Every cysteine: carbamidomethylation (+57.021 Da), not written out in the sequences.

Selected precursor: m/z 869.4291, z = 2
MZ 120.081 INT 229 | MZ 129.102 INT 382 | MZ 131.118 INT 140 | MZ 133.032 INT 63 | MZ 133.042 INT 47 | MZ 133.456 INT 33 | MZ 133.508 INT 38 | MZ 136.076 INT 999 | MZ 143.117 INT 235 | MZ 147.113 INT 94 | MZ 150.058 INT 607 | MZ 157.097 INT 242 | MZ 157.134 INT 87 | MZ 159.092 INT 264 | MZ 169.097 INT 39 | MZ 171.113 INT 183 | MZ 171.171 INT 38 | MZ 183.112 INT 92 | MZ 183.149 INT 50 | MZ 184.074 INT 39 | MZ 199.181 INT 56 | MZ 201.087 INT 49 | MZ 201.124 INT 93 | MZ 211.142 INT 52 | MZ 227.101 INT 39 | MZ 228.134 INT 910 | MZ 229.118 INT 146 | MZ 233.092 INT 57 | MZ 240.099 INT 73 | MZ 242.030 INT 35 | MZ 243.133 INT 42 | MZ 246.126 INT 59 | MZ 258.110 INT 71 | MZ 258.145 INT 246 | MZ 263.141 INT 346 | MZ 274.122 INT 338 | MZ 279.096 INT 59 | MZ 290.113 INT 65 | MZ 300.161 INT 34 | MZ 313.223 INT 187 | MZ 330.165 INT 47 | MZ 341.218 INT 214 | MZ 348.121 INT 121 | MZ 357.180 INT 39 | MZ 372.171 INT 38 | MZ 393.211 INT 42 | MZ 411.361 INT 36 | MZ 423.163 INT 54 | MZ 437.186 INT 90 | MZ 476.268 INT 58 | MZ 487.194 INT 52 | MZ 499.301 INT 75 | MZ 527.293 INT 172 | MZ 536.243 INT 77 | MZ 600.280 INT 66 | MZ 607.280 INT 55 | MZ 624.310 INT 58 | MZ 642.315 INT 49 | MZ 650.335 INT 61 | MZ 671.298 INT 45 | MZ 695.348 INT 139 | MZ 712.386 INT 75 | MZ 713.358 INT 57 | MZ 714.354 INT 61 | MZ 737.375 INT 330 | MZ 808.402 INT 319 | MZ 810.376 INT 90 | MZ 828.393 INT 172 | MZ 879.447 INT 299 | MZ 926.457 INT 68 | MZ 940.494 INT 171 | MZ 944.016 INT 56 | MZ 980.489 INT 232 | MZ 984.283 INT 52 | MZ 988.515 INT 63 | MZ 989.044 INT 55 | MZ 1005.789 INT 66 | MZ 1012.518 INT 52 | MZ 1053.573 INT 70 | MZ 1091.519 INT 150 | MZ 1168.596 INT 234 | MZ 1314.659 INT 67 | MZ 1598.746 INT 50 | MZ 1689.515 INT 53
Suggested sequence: GVAIWNADLLDYSGLM
Estimated confidence: secure, 99%
PTMs: none | Chemical formula: C79H120N18O24S | Monoisotopic mass: 1736.8444 Da | Share of listed intensity explained: 55% | Bonds covered: 10 of 15 | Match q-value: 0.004 | Precursor neutral mass: 1736.844 Da
Annotation: 150.06 [y1], 263.14 [y2], 157.10 [b2], 228.13 [b3], 341.22 [b4], 527.29 [b5], 712.39 [b7], 940.49 [b9], 1053.57 [b10], 1168.60 [b11], 624.31 [b6-NH3], 695.35 [b7-NH3], 810.38 [b8-NH3], 129.10 [a2], 313.22 [a4], 499.30 [a5], 143.12 [int(VA-CO)], 171.11 [int(VA)], 201.12 [int(DL-CO)], 229.12 [int(DL)], 258.15 [int(SGL)], 279.10 [int(DY)], 487.19 [int(WNAD)], 136.08 [immonium Y], 159.09 [immonium W]

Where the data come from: Origin (species): Nematostella vectensis. Proteins were proteolysed with trypsin. Spectra were acquired on Q Exactive. These are deconvoluted peaks, so an ion of higher charge, the precursor included, can appear at its 1+ m/z.